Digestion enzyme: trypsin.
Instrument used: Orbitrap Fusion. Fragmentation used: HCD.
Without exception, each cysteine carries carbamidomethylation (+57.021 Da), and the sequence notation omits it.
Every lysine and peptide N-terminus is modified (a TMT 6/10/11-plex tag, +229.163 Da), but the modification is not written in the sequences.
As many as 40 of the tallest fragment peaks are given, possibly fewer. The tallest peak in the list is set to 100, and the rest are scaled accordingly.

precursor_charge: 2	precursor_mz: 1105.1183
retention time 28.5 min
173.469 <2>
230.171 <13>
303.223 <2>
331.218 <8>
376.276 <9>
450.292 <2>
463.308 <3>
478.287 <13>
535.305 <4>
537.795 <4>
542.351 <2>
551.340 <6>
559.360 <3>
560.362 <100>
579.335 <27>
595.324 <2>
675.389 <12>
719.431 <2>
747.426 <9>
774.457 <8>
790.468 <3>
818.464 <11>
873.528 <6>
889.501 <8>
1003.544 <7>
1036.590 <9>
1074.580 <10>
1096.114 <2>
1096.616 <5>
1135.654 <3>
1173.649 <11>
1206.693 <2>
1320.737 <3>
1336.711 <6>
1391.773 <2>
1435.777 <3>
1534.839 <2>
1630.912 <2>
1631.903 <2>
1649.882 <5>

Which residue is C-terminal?
K, that is, lysine.

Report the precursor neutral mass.
2208.222 Da. Working: subtract the proton mass 1.00728 from the m/z, then multiply by 2.

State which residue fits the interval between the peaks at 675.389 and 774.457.
Measured gap 99.068 versus residue mass 99.068: a match to valine (V).

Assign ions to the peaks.
y(1)	376.276
y(2)	463.308
y(3)	560.362
y(4)	675.389
y(5)	774.457
y(6)	873.528
y(7)	1036.590
y(8)	1135.654
y(9)	1206.693
y(10)	1320.737
y(11)	1391.773
y(14)	1630.912
b(1)	331.218
b(2)	478.287
b(3)	579.335
b(5)	747.426
b(6)	818.464
b(7)	889.501
b(8)	1003.544
b(9)	1074.580
b(10)	1173.649
b(11)	1336.711
b(12)	1435.777
b(13)	1534.839
b(14)	1649.882
y(3)-H2O	542.351
a(1)	303.223
a(2)	450.292
a(3)	551.340
a(5)	719.431
a(6)	790.468
precursor-H2O^2	1096.114
precursor-NH3^2	1096.616
cleaved tag	230.171
y(14)+i	1631.903

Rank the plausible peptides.
TFTPAAANAVYVVDPSK (almost certain, 99%)

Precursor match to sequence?
The mass error is +1.1 ppm, as the calculated m/z is 1105.1171.

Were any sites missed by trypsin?
It has none.

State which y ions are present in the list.
y1, y2, y3, y4, y5, y6, y7, y8, y9, y10, y11 and y14.